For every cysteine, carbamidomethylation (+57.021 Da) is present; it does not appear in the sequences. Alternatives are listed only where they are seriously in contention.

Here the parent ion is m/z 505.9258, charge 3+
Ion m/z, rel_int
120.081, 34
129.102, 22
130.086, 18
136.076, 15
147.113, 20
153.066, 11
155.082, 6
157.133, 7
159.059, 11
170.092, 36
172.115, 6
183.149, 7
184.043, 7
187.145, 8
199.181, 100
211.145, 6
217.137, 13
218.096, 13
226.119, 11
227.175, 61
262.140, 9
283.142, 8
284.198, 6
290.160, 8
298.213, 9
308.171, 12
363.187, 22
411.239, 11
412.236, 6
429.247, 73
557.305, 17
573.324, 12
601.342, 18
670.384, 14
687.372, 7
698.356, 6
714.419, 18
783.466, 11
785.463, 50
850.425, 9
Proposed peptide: NMIGLHYNPITDK - 99%
Formula: C67H106N18O20S | Theoretical neutral mass: 1514.7551 Da | Precursor error: +0.3 ppm | Matched intensity: 20% | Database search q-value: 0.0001 | Protein: Ubiquinone biosynthesis O-methyltransferase (ubiG, B4EZ30) | Residues: 210-222 | Species: Proteus mirabilis
Assigned peaks: 147.11: y1; 262.14: y2; 363.19: y3; 573.32: y5; 687.37: y6; 850.43: y7; 129.10: y1-H2O; 130.09: y1-NH3; 218.10: a2; 136.08: imm. Y

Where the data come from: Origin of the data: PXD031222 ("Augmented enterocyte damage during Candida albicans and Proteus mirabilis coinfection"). The study covers Candida albicans and Proteus mirabilis HI4320. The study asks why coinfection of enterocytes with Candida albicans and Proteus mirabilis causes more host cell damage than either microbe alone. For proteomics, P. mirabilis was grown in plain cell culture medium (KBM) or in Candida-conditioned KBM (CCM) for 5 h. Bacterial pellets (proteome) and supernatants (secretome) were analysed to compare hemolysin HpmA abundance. The protease used was trypsin. The spectra were recorded on Q Exactive HF.